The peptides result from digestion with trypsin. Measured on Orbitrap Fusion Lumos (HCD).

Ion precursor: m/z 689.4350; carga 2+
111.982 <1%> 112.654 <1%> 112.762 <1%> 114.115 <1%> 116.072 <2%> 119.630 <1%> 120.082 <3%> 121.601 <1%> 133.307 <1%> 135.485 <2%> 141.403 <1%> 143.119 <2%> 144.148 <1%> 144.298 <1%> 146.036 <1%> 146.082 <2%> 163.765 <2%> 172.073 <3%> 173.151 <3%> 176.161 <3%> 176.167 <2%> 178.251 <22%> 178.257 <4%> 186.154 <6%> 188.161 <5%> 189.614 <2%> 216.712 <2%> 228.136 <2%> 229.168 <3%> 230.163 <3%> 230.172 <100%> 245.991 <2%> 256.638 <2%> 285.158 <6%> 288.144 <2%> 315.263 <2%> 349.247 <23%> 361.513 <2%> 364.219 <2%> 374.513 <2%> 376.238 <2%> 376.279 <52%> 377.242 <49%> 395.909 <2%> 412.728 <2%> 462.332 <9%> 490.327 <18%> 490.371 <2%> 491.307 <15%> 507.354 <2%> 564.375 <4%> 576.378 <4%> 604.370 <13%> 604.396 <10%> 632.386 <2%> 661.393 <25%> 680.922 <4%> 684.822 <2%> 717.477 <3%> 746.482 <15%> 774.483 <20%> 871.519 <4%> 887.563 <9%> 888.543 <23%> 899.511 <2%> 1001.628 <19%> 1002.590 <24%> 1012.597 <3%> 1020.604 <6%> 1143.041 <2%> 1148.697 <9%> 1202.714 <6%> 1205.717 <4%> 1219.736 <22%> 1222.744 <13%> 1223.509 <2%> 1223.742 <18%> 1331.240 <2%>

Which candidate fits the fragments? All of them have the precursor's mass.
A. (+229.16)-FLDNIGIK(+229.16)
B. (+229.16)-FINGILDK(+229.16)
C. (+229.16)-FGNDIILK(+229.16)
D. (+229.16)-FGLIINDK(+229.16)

The answer is B, (+229.16)-FINGILDK(+229.16). Matching the b and y ions to the spectrum gives 6 for A, 13 for B, 4 for C and 6 for D.

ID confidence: secure
Explained peaks: 120.082 -> immonium F, 172.073 -> internal NG, 228.136 -> internal IN, 230.172 -> tag ion, 285.158 -> internal ING, 349.247 -> a1, 376.279 -> y1, 377.242 -> b1, 462.332 -> a2, 490.327 -> b2, 491.307 -> y2, 576.378 -> a3, 604.370 -> b3, 604.396 -> y3, 661.393 -> b4, 680.922 -> parent-NH3++, 717.477 -> y4, 746.482 -> a5, 774.483 -> b5, 871.519 -> y6-NH3, 887.563 -> b6, 888.543 -> y6, 1001.628 -> y7, 1002.590 -> b7